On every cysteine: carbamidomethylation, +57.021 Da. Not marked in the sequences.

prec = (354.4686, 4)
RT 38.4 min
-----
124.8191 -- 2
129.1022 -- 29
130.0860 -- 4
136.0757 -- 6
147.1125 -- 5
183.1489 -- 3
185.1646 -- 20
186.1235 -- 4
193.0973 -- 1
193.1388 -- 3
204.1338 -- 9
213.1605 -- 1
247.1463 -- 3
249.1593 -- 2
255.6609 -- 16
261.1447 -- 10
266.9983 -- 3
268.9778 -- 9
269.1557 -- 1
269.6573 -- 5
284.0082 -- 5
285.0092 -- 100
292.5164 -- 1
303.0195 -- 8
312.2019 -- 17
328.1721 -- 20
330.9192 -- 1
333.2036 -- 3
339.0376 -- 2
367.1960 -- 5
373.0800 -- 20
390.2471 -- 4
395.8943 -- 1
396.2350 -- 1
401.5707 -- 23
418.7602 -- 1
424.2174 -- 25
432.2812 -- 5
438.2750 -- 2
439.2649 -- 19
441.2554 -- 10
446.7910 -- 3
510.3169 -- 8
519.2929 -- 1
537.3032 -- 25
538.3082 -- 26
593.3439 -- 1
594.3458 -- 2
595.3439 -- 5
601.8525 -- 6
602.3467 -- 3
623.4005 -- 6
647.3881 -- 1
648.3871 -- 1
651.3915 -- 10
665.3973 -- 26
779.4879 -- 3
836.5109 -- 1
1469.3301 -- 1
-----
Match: VIGRNPIKIGYGK (99%)
Molecular formula: C65H111N19O16 | Theoretical neutral mass: 1413.8456 Da | Protein match: Putative RNA-binding protein 15B (RBM15B, Q8NDT2) | Position in protein: 401-413 | Precursor neutral mass: 1413.845 Da
Fragment ions:
| m/z | ion |
|---|---|
| 129.1022 | y1-H2O+ |
| 665.3973 | y6+ |
| 537.3032 | y5+ |
| 424.2174 | y4+ |
| 401.5707 | y11+++ |
| 328.1721 | int. GRN |
| 185.1646 | a2+ |
| 439.2649 | y12+++ |
| 441.2554 | int. IGRN |
| 204.1338 | y2+ |
| 136.0757 | immonium Y |
| 601.8525 | y11++ |
| 367.1960 | y3+ |
| 147.1125 | y1+ |
| 130.0860 | y1-NH3+ |
| 186.1235 | y2-H2O+ |
| 333.2036 | y6++ |
| 438.2750 | y8++ |
| 593.3439 | y11-NH3++ |
| 292.5164 | y8+++ |
| 269.1557 | y5++ |
| 213.1605 | b2+ |

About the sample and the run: Sample: Homo sapiens. Digestion protease: trypsin. Fragmented by HCD.